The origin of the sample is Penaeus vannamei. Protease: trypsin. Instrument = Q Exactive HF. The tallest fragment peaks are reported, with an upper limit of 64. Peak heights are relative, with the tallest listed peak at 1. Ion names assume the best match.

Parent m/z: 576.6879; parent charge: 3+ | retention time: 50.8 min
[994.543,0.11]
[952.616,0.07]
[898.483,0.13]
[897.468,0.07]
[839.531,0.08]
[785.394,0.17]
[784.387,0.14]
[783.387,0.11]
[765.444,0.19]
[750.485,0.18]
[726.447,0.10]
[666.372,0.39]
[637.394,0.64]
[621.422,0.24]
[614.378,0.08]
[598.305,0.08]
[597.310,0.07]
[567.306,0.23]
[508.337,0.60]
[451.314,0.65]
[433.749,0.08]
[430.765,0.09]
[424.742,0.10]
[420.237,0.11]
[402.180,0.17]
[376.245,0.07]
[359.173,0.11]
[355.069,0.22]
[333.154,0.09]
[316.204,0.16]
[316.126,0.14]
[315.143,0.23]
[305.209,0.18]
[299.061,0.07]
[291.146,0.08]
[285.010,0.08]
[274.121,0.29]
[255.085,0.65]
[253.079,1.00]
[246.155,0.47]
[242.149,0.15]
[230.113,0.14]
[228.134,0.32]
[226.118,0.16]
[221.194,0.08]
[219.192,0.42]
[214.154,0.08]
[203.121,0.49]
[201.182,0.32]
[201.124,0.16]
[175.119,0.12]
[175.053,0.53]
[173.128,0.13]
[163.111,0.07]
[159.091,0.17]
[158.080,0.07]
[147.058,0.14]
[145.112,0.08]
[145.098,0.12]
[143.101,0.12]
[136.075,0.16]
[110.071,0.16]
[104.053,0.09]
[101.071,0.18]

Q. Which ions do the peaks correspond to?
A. 451.314 y1, 508.337 y2, 621.422 y3, 420.237 b1, 567.306 b2, 666.372 b3, 765.444 b4, 994.543 b6, 246.155 y2-NH3++, 101.071 Q immonium, 305.209 whole tag

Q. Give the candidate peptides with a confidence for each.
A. (itraq8)-DFVVTQLIGK(itraq8)
Certainty: 99%

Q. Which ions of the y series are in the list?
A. y1, y2 and y3.

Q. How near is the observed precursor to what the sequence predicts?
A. We calculate m/z 576.6887, so the error is -1.4 ppm.

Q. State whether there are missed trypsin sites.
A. There are none.

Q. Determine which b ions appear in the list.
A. b1, b2, b3, b4 and b6.